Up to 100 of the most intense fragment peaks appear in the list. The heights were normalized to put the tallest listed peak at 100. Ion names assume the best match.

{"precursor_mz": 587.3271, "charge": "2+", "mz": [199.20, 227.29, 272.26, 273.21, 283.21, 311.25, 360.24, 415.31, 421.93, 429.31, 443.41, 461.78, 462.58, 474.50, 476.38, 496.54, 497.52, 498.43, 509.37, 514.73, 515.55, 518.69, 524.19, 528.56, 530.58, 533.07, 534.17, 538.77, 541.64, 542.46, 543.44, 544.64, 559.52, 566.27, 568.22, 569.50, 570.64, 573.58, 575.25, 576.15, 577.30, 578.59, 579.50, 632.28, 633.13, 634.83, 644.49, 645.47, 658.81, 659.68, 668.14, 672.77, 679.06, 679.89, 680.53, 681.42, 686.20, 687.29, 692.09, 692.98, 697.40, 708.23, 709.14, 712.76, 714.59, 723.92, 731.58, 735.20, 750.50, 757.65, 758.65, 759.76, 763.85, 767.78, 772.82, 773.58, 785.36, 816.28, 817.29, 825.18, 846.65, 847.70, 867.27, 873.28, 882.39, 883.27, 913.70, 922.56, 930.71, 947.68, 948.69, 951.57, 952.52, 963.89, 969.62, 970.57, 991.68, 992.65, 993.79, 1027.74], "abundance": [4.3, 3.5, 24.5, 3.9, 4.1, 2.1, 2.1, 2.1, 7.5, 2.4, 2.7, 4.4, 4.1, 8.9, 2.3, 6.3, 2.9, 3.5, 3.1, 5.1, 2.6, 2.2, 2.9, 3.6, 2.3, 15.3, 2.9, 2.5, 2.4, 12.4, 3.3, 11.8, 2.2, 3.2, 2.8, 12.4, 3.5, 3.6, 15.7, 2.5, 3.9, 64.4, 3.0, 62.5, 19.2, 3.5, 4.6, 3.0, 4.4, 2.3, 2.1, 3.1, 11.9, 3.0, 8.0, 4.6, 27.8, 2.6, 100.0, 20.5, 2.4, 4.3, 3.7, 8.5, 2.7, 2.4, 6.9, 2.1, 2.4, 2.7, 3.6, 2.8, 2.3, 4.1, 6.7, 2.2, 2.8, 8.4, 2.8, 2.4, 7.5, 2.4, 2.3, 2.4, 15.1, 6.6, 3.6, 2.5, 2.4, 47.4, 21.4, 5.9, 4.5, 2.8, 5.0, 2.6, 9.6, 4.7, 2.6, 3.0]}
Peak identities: 578.59 is precursor-H2O^2+, 632.28 is y6, 947.68 is y9, 948.69 is y9 13C, 633.13 is y6 13C, 575.25 is y5, 542.46 is b5, 474.50 is y9^2+, 846.65 is y8, 731.58 is y7, 913.70 is b9, 227.29 is b2, 543.44 is b5 13C, 1027.74 is b10, 576.15 is y5 13C, 847.70 is y8 13C, 360.24 is y3
Sequence: LITDVGNTVNK
Match confidence: 99%
PTMs: none
Chemical formula: C50H88N14O18
Calculated mass: 1172.6401 Da
Intensity explained: 36%
Cleavages seen: 8 of 10
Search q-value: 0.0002
Organism: Selaginella moellendorffii
Precursor neutral mass: 1172.640 Da
Residues whose order the peaks leave open: N7-T8

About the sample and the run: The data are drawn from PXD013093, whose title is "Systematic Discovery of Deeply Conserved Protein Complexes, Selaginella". The sample derives from Selaginella moellendorffii. Conditions of this sample: run type: fraction series; material: green tissue; extract: native protein extract, size exclusion chromatography; fraction: SEC fraction 20. Cleaved with trypsin. The data come from Orbitrap Fusion Lumos. Fragment masses are of low resolution, good to about 0.5 m/z.